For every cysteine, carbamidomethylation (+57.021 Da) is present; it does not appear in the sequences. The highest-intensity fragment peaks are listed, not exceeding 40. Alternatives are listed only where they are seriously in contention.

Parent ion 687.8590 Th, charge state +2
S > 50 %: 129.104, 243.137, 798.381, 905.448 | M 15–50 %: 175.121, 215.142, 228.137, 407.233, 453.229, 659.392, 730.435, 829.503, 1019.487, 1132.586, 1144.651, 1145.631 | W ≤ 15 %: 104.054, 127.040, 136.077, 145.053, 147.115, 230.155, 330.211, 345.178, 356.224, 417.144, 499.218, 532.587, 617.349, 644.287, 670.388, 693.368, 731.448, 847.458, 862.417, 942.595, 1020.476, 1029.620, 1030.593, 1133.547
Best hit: IEINPDSAQPYK (99%)
PTMs: none
Matched intensity: 53%
Cleavages seen: 6 of 11
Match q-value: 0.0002
Specificity: one end was not made by the enzyme
Stretches of unproven order: I1-E2, P5-D6, S7-Q9, P10-Y11
Fragment ions:
129.104: y1-H2O
136.077: immonium Y
147.115: y1
215.142: a2
228.137: internal IN
243.137: b2
356.224: b3
407.233: y3
453.229: y8^2+
693.368: y6
905.448: y8
1019.487: y9
1132.586: y10

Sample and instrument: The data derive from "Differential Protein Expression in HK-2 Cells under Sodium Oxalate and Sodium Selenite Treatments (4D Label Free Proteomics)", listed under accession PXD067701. Species sampled: Homo sapiens. Proteins were subjected to digestion with trypsin. Instrument and fragmentation method: Q Exactive, HCD.